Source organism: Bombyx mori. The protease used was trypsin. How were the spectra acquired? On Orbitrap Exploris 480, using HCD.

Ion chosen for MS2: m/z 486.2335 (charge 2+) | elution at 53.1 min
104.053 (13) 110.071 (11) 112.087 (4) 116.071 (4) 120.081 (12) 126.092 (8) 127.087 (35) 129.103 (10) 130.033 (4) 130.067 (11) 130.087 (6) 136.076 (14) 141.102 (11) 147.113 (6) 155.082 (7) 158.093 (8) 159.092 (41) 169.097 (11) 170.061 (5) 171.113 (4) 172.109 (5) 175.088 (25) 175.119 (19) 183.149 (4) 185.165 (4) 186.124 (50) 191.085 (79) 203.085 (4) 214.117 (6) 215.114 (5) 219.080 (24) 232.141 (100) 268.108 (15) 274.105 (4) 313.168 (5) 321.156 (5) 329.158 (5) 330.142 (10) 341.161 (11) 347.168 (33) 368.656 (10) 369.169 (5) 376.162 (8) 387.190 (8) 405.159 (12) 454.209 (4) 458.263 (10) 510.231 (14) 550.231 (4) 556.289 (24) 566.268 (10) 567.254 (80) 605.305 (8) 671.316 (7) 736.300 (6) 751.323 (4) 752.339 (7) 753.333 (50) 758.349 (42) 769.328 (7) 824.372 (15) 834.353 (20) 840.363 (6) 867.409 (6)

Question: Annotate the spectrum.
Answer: 112.087 [imm. R-NH3] | 120.081 [imm. F] | 136.076 [imm. Y] | 158.093 [y1-NH3] | 175.119 [y1] | 186.124 [a2] | 214.117 [b2] | 321.156 [y2-NH3] | 556.289 [y4] | 671.316 [y5] | 758.349 [y6]

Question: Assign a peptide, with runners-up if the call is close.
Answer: NVSDAFYR
Assignment confidence: confident
Other contenders: n/a

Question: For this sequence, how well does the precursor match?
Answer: +1.6 ppm, based on a calculated m/z of 486.2327.

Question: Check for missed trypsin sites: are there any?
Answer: No.